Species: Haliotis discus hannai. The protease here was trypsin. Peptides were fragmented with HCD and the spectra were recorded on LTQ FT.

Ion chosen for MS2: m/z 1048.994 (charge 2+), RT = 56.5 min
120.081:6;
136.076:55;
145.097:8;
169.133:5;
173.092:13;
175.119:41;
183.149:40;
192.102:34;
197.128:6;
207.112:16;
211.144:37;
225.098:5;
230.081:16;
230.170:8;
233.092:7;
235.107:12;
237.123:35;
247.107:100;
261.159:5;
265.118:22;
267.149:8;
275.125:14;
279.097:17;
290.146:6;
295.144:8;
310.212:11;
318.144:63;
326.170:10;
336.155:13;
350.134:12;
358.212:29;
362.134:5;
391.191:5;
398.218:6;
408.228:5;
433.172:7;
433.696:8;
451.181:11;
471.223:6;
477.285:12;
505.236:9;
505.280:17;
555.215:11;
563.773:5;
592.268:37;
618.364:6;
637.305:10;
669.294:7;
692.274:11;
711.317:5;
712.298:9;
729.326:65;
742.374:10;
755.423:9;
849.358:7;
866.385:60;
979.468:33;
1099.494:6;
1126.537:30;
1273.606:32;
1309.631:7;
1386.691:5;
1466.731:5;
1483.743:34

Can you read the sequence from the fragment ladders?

Precursor m/z = 1048.994, charge = 2+, neutral mass = 2095.973 Da.

We read the y series from the C-terminus, starting from water plus a proton (19.018):
y1 175.119: +156.101 = R
y2 290.146: +115.027 = D
y3 391.191: +101.045 = T
y4 505.236: +114.045 = N
y5 592.268: +87.032 = S
y6 729.326: +137.058 = H
y7 866.385: +137.059 = H
y8 979.468: +113.083 = L/I
y9 1126.537: +147.069 = F
y10 1273.606: +147.069 = F
y11 1386.691: +113.085 = L/I
y12 1483.743: +97.052 = P
Step from the last y ion to MH+: 613.24 = a stretch of undetermined residues

From the N-terminus, the b series, with one proton (1.007) as its origin:
b2 265.118: +264.111 = a gap that fits T + Y (order open)
b3 336.155: +71.037 = A

The complement of y 1483.743 lies 278.09 from b 336.155: a gap that fits D + Y, or F + M, or M + M(+15.99) (order open)

What the steps support is <264.111>A<278.09>PLFFLHHSNTDR; they leave the rest open. Mass does not tell L from I, so L stands for either.

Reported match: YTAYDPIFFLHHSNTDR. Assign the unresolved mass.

The gap of 264.111 is YT, calculated 264.111.
The gap of 278.09 is YD, calculated 278.090.
Its calculated mass is 2095.975 Da, and the precursor gives 2095.973.

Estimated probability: 98%
Identified fragments:
247.107,b2-H2O
729.326,y6
318.144,b3-H2O
866.385,y7
136.076,imm(Y)
175.119,y1
183.149,int. PI-CO
592.268,y5
211.144,int. PI
237.123,a2
1483.743,y12
979.468,y8
1273.606,y10
1126.537,y9
358.212,int. PIF
265.118,b2
279.097,int. YD
505.280,int. PIFF
207.112,int. AY-CO
275.125,int. HH
173.092,int. TA
336.155,b3
350.134,int. AYD
235.107,int. AY
451.181,int. TAYD
742.374,y12++
326.170,int. DPI
637.305,y10++
505.236,y4
755.423,int. PIFFLH
712.298,y6-NH3
145.097,int. TA-CO
295.144,int. FF
267.149,int. FF-CO
849.358,y7-NH3
398.218,int. FLH
290.146,y2
120.081,imm(F)
618.364,int. PIFFL
1386.691,y11
261.159,int. IF
711.317,y6-H2O
408.228,int. IFF
391.191,y3
563.773,y9++
225.098,int. HS